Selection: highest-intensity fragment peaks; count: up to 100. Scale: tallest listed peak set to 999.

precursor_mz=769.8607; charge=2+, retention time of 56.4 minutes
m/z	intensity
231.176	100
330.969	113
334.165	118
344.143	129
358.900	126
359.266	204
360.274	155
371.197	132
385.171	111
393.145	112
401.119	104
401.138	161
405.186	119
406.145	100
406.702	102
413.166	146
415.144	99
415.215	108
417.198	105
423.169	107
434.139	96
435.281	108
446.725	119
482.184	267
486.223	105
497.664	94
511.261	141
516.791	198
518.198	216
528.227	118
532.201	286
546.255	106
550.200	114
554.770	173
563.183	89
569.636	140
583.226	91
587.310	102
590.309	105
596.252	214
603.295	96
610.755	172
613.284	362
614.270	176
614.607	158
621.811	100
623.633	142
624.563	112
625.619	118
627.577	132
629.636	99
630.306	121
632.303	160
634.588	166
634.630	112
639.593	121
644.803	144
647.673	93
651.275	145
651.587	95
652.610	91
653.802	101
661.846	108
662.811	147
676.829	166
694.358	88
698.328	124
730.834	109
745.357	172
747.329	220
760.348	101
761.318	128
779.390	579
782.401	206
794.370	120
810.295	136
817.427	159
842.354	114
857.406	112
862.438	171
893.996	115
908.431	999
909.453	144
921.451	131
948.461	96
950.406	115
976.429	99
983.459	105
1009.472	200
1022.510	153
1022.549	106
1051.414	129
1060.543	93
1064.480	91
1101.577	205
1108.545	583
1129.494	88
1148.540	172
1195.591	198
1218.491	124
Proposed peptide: DVESSIESDM(+15.99)ALVK 0.99
Chemical formula: C63H107N15O27S
Calculated mass: 1537.7182 Da
Organism: Bos taurus
Precursor neutral mass: 1537.707 Da
Stretches of unproven order: D1-V2, S8-A11, L12-K14
Matched peaks:
908.43	y8+
1108.55	y10+
779.39	y7+
613.28	b6-H2O+
359.27	y3+
662.81	y12++
413.17	b4-H2O+
511.26	y9++
344.14	b3+
417.20	internal-ESSI
653.80	y12-H2O++

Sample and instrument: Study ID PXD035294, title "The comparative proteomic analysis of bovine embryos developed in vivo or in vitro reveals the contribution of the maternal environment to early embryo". Sample: Bos taurus. Recorded for this sample: material: pool of 4 embryos; time: 4-6 cell stage. Peptides were generated by digestion with trypsin. The experiment used timsTOF as its mass spectrometer.